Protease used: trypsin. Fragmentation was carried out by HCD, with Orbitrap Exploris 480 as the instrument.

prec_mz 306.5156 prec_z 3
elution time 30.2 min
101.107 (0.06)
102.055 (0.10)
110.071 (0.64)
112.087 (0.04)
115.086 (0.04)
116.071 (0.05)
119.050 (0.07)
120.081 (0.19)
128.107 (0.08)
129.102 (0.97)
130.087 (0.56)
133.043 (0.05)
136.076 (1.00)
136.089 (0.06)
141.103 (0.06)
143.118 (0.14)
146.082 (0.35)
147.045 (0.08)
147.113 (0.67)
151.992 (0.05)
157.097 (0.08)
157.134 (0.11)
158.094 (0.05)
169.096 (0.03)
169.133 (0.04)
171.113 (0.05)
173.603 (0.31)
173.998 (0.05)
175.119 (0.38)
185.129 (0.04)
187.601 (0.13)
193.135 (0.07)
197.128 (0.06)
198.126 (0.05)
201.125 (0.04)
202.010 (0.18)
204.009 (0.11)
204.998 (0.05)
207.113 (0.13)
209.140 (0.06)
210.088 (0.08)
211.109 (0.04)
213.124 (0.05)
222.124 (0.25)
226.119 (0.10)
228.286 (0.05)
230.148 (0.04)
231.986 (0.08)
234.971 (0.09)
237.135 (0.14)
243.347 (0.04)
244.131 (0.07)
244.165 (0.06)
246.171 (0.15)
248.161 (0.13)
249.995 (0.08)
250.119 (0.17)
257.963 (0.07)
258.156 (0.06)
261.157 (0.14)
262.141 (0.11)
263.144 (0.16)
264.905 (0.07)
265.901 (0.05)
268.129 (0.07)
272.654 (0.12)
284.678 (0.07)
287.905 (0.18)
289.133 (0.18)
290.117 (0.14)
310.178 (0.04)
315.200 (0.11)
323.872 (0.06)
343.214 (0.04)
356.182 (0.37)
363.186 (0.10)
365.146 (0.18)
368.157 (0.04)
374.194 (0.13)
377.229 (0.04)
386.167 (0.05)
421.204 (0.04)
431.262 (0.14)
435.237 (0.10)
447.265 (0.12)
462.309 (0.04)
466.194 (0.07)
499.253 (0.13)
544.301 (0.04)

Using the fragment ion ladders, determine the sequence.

The neutral mass calculated from the precursor m/z 306.5156 and charge 3+ is 916.525 Da.

For the y series, read from the C-terminus and start from water plus a proton (19.018):
y1 147.113: +128.095 = K
y2 261.157: +114.044 = N
y4 431.262: +170.105 = a mass that would fit A + V, or G + L/I
From the last y ion up to MH+: 486.27 = a gap (residues unknown)

b ions: N-terminus first, starting mass one proton (1.007):
b2 237.135: +236.128 = a mass that would fit H + V
b3 374.194: +137.059 = H
b5 544.301: +170.107 = a mass that would fit A + V, or G + L/I
Last b -> MH+ - H2O (whole peptide): 355.22 = a gap (residues unknown)

b 374.194 plus y 431.262 differs from the neutral mass plus two protons by 113.08 = L/I
b 544.301 plus y 431.262 differs from the neutral mass plus two protons by 57.02 = G
b 544.301 plus y 261.157 differs from the neutral mass plus two protons by 113.08 = L/I

From these steps alone: {236.128}HLGLNK. L stands for leucine or isoleucine, which have the same mass.

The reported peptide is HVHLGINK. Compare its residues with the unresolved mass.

236.128: HV, 236.127 by calculation
Its calculated mass is 916.524 Da, and the precursor gives 916.525.

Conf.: secure
Matched peaks: 101.107 is imm(K); 110.071 is imm(H); 129.102 is y1-H2O; 130.087 is y1-NH3; 147.113 is y1; 187.601 is b3++; 209.140 is a2; 237.135 is b2; 244.131 is y2-NH3; 261.157 is y2; 272.654 is b5++; 356.182 is b3-H2O; 374.194 is b3; 431.262 is y4; 544.301 is b5